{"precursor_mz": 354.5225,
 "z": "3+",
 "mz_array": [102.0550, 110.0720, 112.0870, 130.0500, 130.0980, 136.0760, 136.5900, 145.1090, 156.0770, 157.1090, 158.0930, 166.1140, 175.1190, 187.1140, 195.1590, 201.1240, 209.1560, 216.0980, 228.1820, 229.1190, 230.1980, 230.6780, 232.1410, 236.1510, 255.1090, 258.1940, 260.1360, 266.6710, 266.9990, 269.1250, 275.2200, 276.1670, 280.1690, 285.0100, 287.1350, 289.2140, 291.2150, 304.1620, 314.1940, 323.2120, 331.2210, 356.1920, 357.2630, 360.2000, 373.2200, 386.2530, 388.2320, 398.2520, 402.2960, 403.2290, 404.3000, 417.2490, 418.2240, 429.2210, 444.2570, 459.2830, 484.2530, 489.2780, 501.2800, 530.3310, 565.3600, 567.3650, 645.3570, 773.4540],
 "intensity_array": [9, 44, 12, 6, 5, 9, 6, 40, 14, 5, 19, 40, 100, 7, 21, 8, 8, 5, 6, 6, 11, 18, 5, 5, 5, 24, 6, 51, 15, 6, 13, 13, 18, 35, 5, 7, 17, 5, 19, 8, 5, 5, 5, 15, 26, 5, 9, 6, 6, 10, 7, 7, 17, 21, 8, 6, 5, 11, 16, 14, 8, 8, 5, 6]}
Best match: (+144.10)-LC(+57.02)AEAPTR (0.98)
PTMs: an iTRAQ 4-plex tag on the N-terminus and carbamidomethylation on C2; Chemical formula: C41[13C]3H76N13[15N]O14S; Calculated monoisotopic mass: 1060.5457 Da; Mass error: -0.0 ppm; Share of listed intensity explained: 33%; Cleavages seen: 6 of 7; Protein's organism: Mus musculus; Order not shown by the fragments: A3-E4
Marked peaks:
  175.12 y1
  145.11 cleaved tag
  373.22 y3
  258.19 b1
  158.09 y1-NH3
  418.22 b2
  276.17 y2
  112.09 imm. R-NH3
  230.20 a1
  102.06 imm. E
  444.26 y4
  187.11 y3++
  157.11 y1-H2O
  356.19 y3-NH3

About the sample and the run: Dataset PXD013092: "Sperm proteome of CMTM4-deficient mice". The sample was obtained from Mus musculus. The protease used was trypsin. Note that the instrument was Q Exactive.